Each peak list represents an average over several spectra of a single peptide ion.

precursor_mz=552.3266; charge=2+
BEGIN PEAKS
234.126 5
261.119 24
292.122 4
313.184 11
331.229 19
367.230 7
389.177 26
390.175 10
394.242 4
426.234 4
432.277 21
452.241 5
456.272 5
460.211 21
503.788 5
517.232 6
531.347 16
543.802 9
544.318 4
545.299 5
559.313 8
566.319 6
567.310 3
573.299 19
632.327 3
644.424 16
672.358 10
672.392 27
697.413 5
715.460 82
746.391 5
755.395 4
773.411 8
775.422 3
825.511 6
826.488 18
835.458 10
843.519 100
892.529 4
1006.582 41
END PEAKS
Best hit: PYQALVTALK
Probability: 0.99
Mods: none; Calculated monoisotopic mass: 1102.6386 Da; Share of listed intensity explained: 81%; Order taken from the database: A8-K10
Annotation:
b2	261.119
YQ internal	292.122
QAL internal	313.184
y3	331.229
b3	389.177
b3 13C	390.175
y4	432.277
b4	460.211
y9 2+	503.788
y5	531.347
precursor-NH3 2+	543.802
a5	545.299
b5	573.299
y6	644.424
b6	672.358
y7	715.460
b7-H2O	755.395
b7	773.411
y8-H2O	825.511
y8-NH3	826.488
y8	843.519
y9	1006.582

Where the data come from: Source organism: Zea mays. Dissociation method: CID.